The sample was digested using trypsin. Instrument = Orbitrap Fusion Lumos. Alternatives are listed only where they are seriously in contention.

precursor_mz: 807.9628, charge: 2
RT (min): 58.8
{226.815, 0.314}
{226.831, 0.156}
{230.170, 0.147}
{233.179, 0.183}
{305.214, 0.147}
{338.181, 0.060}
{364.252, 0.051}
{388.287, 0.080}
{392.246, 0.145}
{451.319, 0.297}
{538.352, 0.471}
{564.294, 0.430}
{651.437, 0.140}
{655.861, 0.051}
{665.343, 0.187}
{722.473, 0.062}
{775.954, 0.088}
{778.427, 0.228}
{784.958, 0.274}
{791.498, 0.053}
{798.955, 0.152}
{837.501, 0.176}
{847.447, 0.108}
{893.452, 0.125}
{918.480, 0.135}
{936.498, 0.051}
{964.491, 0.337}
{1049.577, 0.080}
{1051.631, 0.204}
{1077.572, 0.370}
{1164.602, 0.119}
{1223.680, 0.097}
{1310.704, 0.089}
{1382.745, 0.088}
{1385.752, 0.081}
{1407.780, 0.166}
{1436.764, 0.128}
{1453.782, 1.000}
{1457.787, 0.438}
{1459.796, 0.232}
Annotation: 305.214 [whole tag] | 364.252 [a(1)] | 392.246 [b(1)] | 451.319 [y(1)] | 538.352 [y(2)] | 564.294 [b(3)] | 651.437 [y(3)] | 665.343 [b(4)] | 722.473 [y(4)] | 778.427 [b(5)] | 798.955 [prec-H2O^2] | 837.501 [y(5)] | 893.452 [b(6)] | 936.498 [a(7)] | 964.491 [b(7)] | 1049.577 [a(8)] | 1051.631 [y(7)] | 1077.572 [b(8)] | 1164.602 [b(9)] | 1223.680 [y(9)]
Leading candidate: [+304.2071]-SGDTLS[+27.9949]AISK[+304.2071] (90%)
Theoretical neutral mass: 1613.9121 Da
Explained intensity: 50%
Neutral mass: 1613.911 Da